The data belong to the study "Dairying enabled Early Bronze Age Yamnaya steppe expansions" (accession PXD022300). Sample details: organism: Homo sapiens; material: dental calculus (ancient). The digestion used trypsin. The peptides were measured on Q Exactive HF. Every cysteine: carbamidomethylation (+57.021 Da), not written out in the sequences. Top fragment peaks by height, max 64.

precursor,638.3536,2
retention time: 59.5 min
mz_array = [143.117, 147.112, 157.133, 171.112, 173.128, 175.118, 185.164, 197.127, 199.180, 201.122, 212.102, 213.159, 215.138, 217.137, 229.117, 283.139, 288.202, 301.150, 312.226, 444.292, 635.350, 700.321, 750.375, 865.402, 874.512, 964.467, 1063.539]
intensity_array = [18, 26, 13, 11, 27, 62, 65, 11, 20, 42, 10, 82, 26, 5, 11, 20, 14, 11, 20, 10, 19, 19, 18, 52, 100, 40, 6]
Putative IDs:
* VLVVN[Deamidated]DAFELR (confident, 99%)
PTMs: deamidation on N5
Formula: C58H94N14O18
Calculated monoisotopic mass: 1274.6871 Da
Precursor error: +4.4 ppm
Precursor neutral mass: 1274.693 Da
Residues the ladder does not order: V1-L2, A7-E9
Ions assigned: 175.118 is y1 | 288.202 is y2 | 635.350 is y5 | 750.375 is y6 | 865.402 is y7 | 964.467 is y8 | 1063.539 is y9 | 213.159 is b2 | 312.226 is b3 | 185.164 is a2